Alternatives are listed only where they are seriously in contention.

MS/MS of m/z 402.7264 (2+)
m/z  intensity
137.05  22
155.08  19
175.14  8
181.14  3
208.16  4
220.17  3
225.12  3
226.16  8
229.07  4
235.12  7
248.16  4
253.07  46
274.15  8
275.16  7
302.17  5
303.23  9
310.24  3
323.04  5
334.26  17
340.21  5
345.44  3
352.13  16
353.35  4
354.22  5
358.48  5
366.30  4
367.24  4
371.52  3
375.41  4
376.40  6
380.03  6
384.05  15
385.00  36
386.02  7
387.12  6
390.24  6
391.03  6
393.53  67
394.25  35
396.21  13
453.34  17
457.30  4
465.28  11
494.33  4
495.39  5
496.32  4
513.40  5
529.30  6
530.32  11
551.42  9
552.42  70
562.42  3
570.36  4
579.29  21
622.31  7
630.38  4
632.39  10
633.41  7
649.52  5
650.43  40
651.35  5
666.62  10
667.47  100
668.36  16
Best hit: HDVLNAK[Label:13C(6)15N(2)]
Est. probability: 0.99
Formula: C28[13C]6H57N9[15N]2O11 | Precursor error: +0.2 ppm | Intensity explained: 61% | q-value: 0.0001 | Protein: Protein translocase subunit SecA 1 (secA1, A6QF62) | Location: 462-468 | Species: Staphylococcus aureus | Precursor neutral mass: 803.438 Da
Fragment annotation:
667.47,y6
552.42,y5
393.53,parent-H2O++
253.07,b2
650.43,b6
137.05,y1-H2O
579.29,b5
155.08,y1
334.26,b3-H2O or y6++
453.34,y4
668.36,y6 13C
352.13,b3
465.28,b4
632.39,b6-H2O
226.16,y2
235.12,b2-H2O
340.21,y3
651.35,b6 13C
208.16,y2-H2O
225.12,a2

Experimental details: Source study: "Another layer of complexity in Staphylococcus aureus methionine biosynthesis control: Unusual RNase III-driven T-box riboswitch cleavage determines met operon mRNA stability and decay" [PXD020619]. The origin of the sample is Staphylococcus aureus subsp. aureus str. Newman. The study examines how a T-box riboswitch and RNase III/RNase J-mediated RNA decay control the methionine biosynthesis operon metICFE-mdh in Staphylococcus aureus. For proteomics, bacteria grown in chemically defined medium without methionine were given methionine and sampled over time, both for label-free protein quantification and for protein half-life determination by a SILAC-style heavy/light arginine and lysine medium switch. Proteins were cut into peptides with trypsin. Fragment ions were generated by CID. MS2 resolution: low (0.5 m/z tolerance).